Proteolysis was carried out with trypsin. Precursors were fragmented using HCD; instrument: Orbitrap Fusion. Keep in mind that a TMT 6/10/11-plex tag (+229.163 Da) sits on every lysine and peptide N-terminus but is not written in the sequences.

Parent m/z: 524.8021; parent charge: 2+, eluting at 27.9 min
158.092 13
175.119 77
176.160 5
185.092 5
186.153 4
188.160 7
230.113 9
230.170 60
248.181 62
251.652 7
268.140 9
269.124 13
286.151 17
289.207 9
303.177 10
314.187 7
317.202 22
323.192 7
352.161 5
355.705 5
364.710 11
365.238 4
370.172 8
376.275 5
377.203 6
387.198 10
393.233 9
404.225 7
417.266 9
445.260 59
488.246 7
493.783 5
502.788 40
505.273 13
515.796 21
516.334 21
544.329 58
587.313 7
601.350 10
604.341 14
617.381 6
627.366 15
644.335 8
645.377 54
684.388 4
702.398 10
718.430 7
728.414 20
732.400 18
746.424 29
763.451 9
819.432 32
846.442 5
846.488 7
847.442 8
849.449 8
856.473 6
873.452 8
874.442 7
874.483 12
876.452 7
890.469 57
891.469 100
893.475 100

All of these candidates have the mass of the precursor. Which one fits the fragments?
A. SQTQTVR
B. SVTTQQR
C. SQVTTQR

Answer: C
Matching the b and y ions to the spectrum gives 6 for A, 6 for B and 12 for C.

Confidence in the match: 99%
Labelled peaks:
y1 +R: 175.119
y2 +Q: 303.177
y3 +T: 404.225
y4 +T: 505.273
y5 +V: 604.341
y6 +Q: 732.400
b1 +S: 317.202
b2 +Q: 445.260
b3 +V: 544.329
b4 +T: 645.377
b5 +T: 746.424
b6 +Q: 874.483
y1-NH3: 158.092
y2-NH3: 286.151
y3-NH3: 387.198
y4-NH3: 488.246
y5-NH3: 587.313
b4-H2O: 627.366
b5-H2O: 728.414
b6-H2O: 856.473
a1: 289.207
a2: 417.266
a3: 516.334
a4: 617.381
a5: 718.430
a6: 846.488
prec-H2O++: 515.796
int TQ: 230.113
cleaved tag: 230.170